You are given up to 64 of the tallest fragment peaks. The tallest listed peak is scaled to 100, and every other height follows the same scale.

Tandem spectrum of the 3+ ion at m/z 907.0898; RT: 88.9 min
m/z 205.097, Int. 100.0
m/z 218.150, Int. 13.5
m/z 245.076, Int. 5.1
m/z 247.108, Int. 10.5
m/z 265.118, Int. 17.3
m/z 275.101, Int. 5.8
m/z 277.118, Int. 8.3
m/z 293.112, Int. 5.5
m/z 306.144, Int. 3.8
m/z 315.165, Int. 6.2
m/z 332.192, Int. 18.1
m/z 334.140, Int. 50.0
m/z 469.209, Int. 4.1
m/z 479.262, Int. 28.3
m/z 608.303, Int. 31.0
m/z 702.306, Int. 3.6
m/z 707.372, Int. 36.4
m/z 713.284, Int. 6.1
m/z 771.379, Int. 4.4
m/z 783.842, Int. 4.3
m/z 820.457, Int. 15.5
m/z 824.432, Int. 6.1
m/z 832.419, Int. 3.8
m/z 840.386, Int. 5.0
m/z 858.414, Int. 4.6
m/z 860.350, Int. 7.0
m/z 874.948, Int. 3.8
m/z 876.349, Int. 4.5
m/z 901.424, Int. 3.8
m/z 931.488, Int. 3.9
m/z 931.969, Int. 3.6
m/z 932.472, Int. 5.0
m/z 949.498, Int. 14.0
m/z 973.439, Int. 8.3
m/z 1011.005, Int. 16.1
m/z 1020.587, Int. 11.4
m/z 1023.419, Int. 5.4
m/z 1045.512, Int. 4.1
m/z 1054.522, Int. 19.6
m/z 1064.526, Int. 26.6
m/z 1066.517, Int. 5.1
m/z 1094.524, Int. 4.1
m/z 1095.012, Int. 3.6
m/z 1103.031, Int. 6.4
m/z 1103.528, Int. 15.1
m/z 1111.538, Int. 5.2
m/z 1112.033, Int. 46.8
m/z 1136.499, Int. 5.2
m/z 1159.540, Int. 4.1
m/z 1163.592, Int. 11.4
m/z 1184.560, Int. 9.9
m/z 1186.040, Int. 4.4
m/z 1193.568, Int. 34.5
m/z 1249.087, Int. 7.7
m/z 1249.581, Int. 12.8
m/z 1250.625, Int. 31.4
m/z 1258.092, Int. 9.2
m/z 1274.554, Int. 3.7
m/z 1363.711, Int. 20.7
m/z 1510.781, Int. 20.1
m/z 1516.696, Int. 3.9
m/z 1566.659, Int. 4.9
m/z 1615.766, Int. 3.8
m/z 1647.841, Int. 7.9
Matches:
1. GFEYN(+0.98)SGTNTHFLSVDEIVEFNAK - near certain
Modified residues: deamidation on N5 | Chemical formula: C122H175N29O42 | Share of listed intensity explained: 83% | Bond coverage: 20 of 23 | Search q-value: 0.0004 | Protein: Polysaccharide biosynthesis protein CapD (Pden_0093, A1AY66) | Position in protein: 307-330 | Order not fixed by the main ion series: G1-F2, G7-T8, A23-K24
Identified fragments: y2 = 218.150, y3 = 332.192, y4 = 479.262, y5 = 608.303, y6 = 707.372, y7 = 820.457, y8 = 949.498, y9 = 1064.526, y10 = 1163.592, y11 = 1250.625, y12 = 1363.711, y13 = 1510.781, y14 = 1647.841, y14^2 = 824.432, y15^2 = 874.948, y16^2 = 931.969, y18^2 = 1011.005, y19^2 = 1054.522, y20^2 = 1112.033, y21^2 = 1193.568, y22^2 = 1258.092, b2 = 205.097, b3 = 334.140, y3-NH3 = 315.165, y8-H2O = 931.488, y8-NH3 = 932.472, y19-H2O^2 = 1045.512, y20-H2O^2 = 1103.031, y20-NH3^2 = 1103.528, y21-H2O^2 = 1184.560, y22-H2O^2 = 1249.087, y22-NH3^2 = 1249.581, a3 = 306.144, int DE = 245.076, int EY-CO = 265.118, int EY-H2O = 275.101, int FE = 277.118, int EY = 293.112

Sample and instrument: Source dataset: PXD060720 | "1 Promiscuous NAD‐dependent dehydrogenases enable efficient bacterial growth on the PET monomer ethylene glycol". In terms of species, the sample is from Paracoccus denitrificans SD1. Recorded for this sample: material: cells. Digested with trypsin. Instrument: Orbitrap Exploris 480, HCD.